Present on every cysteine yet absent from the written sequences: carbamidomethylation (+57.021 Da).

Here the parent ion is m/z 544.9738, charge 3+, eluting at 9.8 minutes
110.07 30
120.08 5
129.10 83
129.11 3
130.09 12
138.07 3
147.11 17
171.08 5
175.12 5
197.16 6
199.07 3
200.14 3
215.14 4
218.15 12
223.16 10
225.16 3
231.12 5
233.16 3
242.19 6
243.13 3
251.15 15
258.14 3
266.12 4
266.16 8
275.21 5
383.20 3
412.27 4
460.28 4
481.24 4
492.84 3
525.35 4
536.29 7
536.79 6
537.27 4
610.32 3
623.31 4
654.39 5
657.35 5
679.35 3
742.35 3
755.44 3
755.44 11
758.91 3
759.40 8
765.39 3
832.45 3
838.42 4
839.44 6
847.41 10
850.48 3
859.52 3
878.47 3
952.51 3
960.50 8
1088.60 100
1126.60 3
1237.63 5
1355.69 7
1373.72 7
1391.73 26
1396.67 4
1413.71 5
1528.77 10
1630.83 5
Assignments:
m/z 147.11: y1
m/z 275.21: y2
m/z 412.27: y3
m/z 525.35: y4
m/z 654.39: y5
m/z 755.44: y6
m/z 1126.60: y9
m/z 1391.73: y11
m/z 242.19: b2
m/z 765.39: b6
m/z 383.20: b6^2+
m/z 878.47: b7
m/z 129.10: y1-H2O
m/z 130.09: y1-NH3
m/z 1237.63: y10-NH3
m/z 1373.72: y11-H2O
m/z 225.16: b2-NH3
m/z 850.48: a7
m/z 110.07: imm H
Top hit: IKHQEELTELHKK
Est. probability: 99%
Close rivals: none in contention
Error: +0.0 ppm
Intensity explained: 42%
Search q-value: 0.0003
Source protein: Autophagy-related protein 16-1 (ATG16L1, Q676U5)
Measured neutral mass: 1631.900 Da

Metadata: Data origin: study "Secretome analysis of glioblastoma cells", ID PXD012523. Sample species: Homo sapiens. Recorded for this sample: strain: LN308 glioblastoma cell line; material: conditioned medium (secretome); medium: serum-free DMEM; extract: ethanol-precipitated proteins, tryptic digest. The peptides come from proteins digested with trypsin. Acquisition was done on Q Exactive.